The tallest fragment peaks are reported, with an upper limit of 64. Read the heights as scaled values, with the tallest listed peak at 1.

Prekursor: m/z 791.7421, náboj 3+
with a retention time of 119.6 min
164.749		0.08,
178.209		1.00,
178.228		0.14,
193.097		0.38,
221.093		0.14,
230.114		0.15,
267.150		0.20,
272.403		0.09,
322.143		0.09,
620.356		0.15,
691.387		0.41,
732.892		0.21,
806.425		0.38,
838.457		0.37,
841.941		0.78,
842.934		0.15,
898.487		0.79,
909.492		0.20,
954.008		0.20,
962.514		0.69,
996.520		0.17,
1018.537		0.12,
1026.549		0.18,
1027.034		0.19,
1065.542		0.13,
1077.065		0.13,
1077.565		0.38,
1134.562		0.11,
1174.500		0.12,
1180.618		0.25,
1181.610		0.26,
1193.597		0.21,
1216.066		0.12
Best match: GYTQQLAFRQPSSAFAAFLNR 0.99
Bonds covered: 14 of 20; Order taken from the database: G1-Y2, P11-S12, A17-R21
Annotation:
164.749		0.08 = none,
178.209		1.00 = none,
178.228		0.14 = none,
193.097		0.38 = a2+,
221.093		0.14 = b2+,
230.114		0.15 = int TQ,
267.150		0.20 = none,
272.403		0.09 = none,
322.143		0.09 = b3+,
620.356		0.15 = y5+,
691.387		0.41 = y6+,
732.892		0.21 = y13++,
806.425		0.38 = y14++,
838.457		0.37 = y7+,
841.941		0.78 = y15++,
842.934		0.15 = none,
898.487		0.79 = y16++,
909.492		0.20 = y8+,
954.008		0.20 = y17-NH3++,
962.514		0.69 = y17++,
996.520		0.17 = y9+,
1018.537		0.12 = none,
1026.549		0.18 = y18++,
1027.034		0.19 = none,
1065.542		0.13 = b9+,
1077.065		0.13 = y19++,
1077.565		0.38 = none,
1134.562		0.11 = none,
1174.500		0.12 = none,
1180.618		0.25 = y11+,
1181.610		0.26 = none,
1193.597		0.21 = b10+,
1216.066		0.12 = none

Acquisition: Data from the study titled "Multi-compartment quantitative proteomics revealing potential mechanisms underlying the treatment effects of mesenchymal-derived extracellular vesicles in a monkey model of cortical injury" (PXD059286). Biological source: Macaca mulatta. Conditions of this sample: material: depleted plasma; health: cortical injury of primary motor cortex; time: 14 days after injury (before second infusion). Enzyme: trypsin. Mass spectrometer Orbitrap Fusion Lumos, fragmentation HCD.